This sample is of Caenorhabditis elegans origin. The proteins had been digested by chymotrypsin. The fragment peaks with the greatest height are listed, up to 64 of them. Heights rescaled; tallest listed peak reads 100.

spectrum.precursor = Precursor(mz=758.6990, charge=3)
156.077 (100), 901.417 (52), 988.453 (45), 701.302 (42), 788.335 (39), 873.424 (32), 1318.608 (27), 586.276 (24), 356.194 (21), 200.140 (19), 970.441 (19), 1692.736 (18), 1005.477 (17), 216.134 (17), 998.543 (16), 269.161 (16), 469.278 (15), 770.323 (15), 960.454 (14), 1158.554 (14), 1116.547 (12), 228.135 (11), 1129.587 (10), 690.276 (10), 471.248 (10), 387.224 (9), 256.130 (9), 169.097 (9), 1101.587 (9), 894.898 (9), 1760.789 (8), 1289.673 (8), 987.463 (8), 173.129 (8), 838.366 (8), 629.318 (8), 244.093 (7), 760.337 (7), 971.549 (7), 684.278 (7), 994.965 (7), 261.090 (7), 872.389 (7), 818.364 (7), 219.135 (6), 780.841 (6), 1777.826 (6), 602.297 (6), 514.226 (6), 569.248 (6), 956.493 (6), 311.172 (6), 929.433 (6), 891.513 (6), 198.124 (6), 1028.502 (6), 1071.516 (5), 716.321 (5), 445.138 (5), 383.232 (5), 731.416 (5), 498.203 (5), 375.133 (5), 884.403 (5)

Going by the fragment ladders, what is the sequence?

Converting the precursor at m/z 758.6990 (3+) to neutral mass gives 2273.075 Da.

Start at 19.018 (water plus a proton) and follow the y series from the C-terminus:
y1 156.077: +137.059 = H
y2 269.161: +113.084 = L/I
y3 356.194: +87.033 = S
y4 469.278: +113.084 = L/I
y? 956.493: +487.215 = a stretch of undetermined residues
y? 1071.516: +115.023 = D
y? 1158.554: +87.038 = S
How far from the last y ion to MH+? 1115.53 = a stretch of undetermined residues

Stepping through the b ions from the N-terminus, beginning from a proton (1.007):
b? 471.248: +470.241 = a stretch of undetermined residues
b? 586.276: +115.028 = D
b? 701.302: +115.026 = D
b? 788.335: +87.033 = S
b? 901.417: +113.082 = L/I
b? 988.453: +87.036 = S
b? 1116.547: +128.094 = K
b? 1318.608: +202.061 = a gap that fits A + M, or D + S (order open)
b? 1692.736: +374.128 = a stretch of undetermined residues

From b 1692.736, y 469.278 and the neutral mass: 113.08 = L/I

So far the sequence reads (470.241 Da)DDSLSKSD(374.128 Da)LLSLH, with masses in place of the unread parts. Each L may be isoleucine.

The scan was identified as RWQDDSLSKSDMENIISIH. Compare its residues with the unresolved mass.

Gap 470.241 -> RWQ (470.239)
Gap 374.128 -> MEN (374.126)
Calculated mass 2273.075 Da; observed 2273.075 Da.

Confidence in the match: 99%
Assigned peaks:
156.077,y1
901.417,b7
988.453,b8
701.302,b5
788.335,b6
873.424,a7
1318.608,b11
586.276,b4
356.194,y3
200.140,internal-NI-CO
970.441,b8-H2O
1692.736,b14
216.134,internal-SK
269.161,y2
469.278,y4
770.323,b6-H2O
960.454,a8
1158.554,y10
1116.547,b9
228.135,internal-NI
471.248,b3
894.898,b15-NH3++
244.093,internal-QD
760.337,a6
684.278,b5-NH3
994.965,b17-NH3++
261.090,internal-ME
780.841,b13-H2O++
602.297,b10++
569.248,b4-NH3
956.493,y8
198.124,internal-SK-H2O
1071.516,y9
716.321,b12-H2O++
375.133,internal-MEN